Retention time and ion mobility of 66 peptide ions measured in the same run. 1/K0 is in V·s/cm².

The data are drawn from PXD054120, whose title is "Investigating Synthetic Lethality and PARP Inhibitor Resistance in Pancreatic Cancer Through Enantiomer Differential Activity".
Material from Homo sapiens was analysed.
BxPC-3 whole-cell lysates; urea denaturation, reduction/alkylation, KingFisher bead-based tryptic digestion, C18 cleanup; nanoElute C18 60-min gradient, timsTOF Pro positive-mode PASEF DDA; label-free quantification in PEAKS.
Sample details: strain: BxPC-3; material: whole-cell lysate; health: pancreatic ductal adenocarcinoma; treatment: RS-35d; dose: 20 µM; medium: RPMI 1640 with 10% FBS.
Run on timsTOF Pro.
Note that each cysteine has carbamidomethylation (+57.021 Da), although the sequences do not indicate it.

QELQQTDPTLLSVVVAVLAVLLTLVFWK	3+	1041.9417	59.2	1.272
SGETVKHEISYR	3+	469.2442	14.3	0.800
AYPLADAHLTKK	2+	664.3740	19.3	0.999
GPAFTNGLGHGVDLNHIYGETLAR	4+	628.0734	39.9	0.935
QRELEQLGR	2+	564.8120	16.6	0.880
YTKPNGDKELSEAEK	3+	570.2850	14.9	0.872
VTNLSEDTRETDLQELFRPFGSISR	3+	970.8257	46.1	1.104
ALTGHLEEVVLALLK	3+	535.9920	56.1	0.838
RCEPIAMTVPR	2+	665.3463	24.2	0.966
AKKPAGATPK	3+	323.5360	4.2	0.700
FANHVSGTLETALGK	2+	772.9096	29.3	1.045
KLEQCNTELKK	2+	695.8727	7.6	0.975
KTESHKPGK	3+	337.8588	3.5	0.697
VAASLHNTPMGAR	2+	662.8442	18.3	0.985
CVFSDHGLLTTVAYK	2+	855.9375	36.7	1.111
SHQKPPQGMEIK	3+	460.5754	13.2	0.791
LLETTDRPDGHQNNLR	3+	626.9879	18.1	0.887
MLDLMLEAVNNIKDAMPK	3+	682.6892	57.1	1.015
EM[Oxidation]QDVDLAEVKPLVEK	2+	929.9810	33.3	1.198
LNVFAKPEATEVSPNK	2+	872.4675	27.5	1.110
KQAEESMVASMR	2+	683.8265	18.9	0.965
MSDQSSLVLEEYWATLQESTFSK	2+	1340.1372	57.6	1.356
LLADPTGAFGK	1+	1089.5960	32.9	1.261
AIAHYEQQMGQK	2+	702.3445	15.9	0.992
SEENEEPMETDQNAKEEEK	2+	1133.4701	16.1	1.165
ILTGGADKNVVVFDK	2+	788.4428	29.3	1.093
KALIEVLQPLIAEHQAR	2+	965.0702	40.1	1.170
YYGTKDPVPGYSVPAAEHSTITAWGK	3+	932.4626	34.4	1.036
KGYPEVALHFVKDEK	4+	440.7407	26.3	0.767
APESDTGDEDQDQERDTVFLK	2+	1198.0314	27.0	1.213
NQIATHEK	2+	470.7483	7.1	0.817
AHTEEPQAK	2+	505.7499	7.0	0.840
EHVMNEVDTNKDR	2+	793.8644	13.6	1.024
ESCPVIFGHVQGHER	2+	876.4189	21.8	1.077
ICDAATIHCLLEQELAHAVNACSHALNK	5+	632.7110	45.2	0.904
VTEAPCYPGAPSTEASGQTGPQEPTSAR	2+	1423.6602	27.1	1.262
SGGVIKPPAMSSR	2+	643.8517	20.5	0.981
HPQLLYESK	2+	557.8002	18.8	0.896
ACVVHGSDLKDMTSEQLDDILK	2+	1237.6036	39.4	1.265
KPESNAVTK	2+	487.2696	6.3	0.809
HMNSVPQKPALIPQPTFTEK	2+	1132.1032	30.3	1.234
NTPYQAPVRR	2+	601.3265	14.7	0.911
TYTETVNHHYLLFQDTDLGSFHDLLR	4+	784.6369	45.1	1.037
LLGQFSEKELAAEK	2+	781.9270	29.7	1.094
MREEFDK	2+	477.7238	13.1	0.814
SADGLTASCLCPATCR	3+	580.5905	22.9	0.798
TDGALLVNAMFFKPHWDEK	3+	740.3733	45.3	0.976
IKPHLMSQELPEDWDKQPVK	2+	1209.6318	29.8	1.262
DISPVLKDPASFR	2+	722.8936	33.9	1.003
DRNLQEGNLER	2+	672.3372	16.5	0.912
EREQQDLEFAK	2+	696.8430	19.6	1.002
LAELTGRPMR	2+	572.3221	20.0	0.910
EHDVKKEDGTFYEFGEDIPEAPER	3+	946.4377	33.7	0.975
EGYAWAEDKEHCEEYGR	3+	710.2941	22.4	0.934
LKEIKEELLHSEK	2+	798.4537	19.6	1.120
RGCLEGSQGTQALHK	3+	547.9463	13.7	0.857
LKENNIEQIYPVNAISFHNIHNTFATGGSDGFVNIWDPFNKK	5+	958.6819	50.2	1.127
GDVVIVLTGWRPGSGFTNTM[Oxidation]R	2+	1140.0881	39.2	1.280
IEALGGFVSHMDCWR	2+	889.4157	42.1	1.155
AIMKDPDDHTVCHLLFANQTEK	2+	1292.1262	32.1	1.264
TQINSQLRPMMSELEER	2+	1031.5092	35.0	1.206
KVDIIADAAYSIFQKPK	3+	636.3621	41.3	0.962
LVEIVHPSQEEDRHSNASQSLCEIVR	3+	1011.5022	30.2	1.047
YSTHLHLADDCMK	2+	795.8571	21.9	1.045
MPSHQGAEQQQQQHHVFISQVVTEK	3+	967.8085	21.6	1.060
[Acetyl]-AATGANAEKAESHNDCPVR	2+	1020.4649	17.1	1.195